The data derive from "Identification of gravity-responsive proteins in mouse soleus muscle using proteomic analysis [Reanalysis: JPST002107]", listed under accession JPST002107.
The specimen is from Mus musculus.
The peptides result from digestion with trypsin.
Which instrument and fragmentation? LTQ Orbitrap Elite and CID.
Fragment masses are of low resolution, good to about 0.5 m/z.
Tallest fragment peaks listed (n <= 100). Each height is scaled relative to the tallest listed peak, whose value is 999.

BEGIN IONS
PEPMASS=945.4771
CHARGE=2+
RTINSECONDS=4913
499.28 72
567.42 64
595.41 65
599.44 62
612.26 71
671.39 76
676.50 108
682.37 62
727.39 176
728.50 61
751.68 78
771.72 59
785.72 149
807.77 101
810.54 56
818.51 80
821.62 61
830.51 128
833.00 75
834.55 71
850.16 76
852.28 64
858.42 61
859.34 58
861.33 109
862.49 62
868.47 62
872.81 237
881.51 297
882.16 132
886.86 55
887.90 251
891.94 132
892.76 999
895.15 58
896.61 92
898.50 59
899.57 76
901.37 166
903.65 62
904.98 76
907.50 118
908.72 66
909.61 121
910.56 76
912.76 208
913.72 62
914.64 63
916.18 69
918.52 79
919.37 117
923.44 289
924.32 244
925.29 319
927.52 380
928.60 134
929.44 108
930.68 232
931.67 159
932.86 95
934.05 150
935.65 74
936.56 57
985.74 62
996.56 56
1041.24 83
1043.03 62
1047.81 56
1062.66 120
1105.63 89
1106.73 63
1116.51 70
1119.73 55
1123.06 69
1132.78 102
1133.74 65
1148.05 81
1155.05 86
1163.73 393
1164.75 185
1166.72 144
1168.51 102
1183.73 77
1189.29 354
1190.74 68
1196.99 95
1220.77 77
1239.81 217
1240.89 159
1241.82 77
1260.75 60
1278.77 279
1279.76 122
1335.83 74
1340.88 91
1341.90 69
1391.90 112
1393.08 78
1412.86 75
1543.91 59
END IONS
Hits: {"(+57.02)-APSWIDTGLSEMRLEK": "leaning"}
Observed mass: 1888.940 Da
Matched peaks: y7 = 892.76, y10 = 1163.73, y15^2+ = 881.51, y11 = 1278.77, b15^2+ or y15-H2O^2+ = 872.81, y10 13C = 1164.75, b6 = 727.39, y11 13C = 1279.76, y9 = 1062.66, y12 = 1391.90, y5 = 676.50, y12 13C = 1393.08, b4 = 499.28, b6 13C = 728.50, y11-H2O = 1260.75, b7-H2O = 810.54